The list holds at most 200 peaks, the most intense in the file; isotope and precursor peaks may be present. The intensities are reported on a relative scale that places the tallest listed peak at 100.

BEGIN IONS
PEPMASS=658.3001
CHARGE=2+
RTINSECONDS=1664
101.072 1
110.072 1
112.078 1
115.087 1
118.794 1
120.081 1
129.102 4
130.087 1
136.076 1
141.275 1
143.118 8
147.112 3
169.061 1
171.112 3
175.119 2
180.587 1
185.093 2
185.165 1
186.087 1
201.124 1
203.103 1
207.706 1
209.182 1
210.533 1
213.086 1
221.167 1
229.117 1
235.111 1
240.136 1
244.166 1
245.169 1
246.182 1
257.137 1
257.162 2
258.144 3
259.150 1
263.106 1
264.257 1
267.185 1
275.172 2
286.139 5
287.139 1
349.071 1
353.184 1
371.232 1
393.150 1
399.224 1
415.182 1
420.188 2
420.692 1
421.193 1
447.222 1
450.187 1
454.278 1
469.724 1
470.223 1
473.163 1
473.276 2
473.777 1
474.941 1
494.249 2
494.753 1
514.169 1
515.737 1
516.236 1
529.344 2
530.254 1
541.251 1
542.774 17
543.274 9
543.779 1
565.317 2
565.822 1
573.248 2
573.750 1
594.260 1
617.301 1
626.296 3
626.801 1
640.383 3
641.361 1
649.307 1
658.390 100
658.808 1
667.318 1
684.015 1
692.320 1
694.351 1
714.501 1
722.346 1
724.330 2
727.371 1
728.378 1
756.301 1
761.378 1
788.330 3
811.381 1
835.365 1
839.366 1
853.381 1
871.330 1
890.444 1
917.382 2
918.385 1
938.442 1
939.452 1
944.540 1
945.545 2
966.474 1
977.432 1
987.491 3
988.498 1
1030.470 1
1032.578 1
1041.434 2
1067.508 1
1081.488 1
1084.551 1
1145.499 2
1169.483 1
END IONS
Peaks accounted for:
101.072	imm Q
110.072	imm H
129.102	y1-H2O
130.087	y1-NH3
143.118	a2
147.112	y1
171.112	b2
257.162	y2-H2O
258.144	a3
259.150	a3 13C
275.172	y2
286.139	b3
371.232	a4
399.224	b4
415.182	internal DLEG
447.222	y4
450.187	y8-H2O++
515.737	y9++
516.236	y9++ 13C
530.254	y5-CH4SO
541.251	y10-CH4SO++
573.248	y10++
573.750	y10++ 13C
594.260	y5
649.307	parent-H2O++
667.318	y6-CH4SO
694.351	a7
722.346	b7
788.330	y7
853.381	y8-CH4SO
917.382	y8
918.385	y8 13C
977.432	b10-CH4SO
1030.470	y9
1041.434	b10
1081.488	y10-CH4SO
1145.499	y10
1169.483	b11
Peptide call: GIDLEGHM(ox)GDQK (0.99)
Calculated monoisotopic mass: 1314.5874 Da; Error: -1.3 ppm; Intensity explained: 24%; Protein: Lipoxygenase (AXG93_4776s1460, A0A176VTP0); Residues: 406-417; Organism: Marchantia polymorpha; Neutral mass: 1314.586 Da; Residues whose order the peaks leave open: G1-I2, G6-H7, G9-D10

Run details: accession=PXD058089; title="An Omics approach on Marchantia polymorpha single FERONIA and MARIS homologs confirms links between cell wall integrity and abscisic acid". Derived from Marchantia polymorpha. Proteins were proteolysed with trypsin. Recorded with HCD fragmentation (instrument: Q Exactive Plus).